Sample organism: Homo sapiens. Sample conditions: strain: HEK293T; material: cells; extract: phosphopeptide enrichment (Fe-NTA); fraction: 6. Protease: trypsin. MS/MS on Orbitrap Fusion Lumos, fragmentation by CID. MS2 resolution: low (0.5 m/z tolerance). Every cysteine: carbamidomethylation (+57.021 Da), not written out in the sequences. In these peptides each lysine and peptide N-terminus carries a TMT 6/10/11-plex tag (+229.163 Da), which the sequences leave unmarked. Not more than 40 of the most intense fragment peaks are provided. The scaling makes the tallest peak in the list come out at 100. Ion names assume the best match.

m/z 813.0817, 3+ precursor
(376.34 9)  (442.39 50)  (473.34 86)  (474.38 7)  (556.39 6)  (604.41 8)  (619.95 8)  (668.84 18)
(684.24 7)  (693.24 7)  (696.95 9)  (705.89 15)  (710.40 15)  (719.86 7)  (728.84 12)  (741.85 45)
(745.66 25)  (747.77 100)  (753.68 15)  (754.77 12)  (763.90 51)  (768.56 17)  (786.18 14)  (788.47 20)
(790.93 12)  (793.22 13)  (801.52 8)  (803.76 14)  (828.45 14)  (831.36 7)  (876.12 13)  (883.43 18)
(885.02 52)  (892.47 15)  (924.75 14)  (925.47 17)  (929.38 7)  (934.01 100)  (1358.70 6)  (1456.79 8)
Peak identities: 376.34 is y1+, 473.34 is y2+, 929.38 is y5+, 1456.79 is y10+, 728.84 is y10++, 604.41 is b6++, 668.84 is b7++, 828.45 is b10++, 892.47 is b11++, 556.39 is y3-H3PO4+, 684.24 is y4-H3PO4+, 831.36 is y5-H3PO4+, 1358.70 is y10-H3PO4+, 442.39 is b4-H3PO4++, 619.95 is b7-H3PO4++, 710.40 is b8-H2O++, 705.89 is b9-H3PO4++, 934.01 is b12-H3PO4++, 883.43 is b4-H3PO4+ or b11-H2O++, 474.38 is y2+ 13C
Shortlist:
1) KLNS(+79.97)PEETAFQT(+79.97)PK (prob. 99%)
Calculated mass: 2436.2311 Da
Error: -3.2 ppm
Explained intensity: 47%
Cleavages seen: 8 of 13
Protein: Nucleoporin NDC1 (NDC1, Q9BTX1)
Position in protein: 403-416
Neutral mass: 2436.223 Da
Stretches of unproven order: K1-S4, P5-E6, T8-A9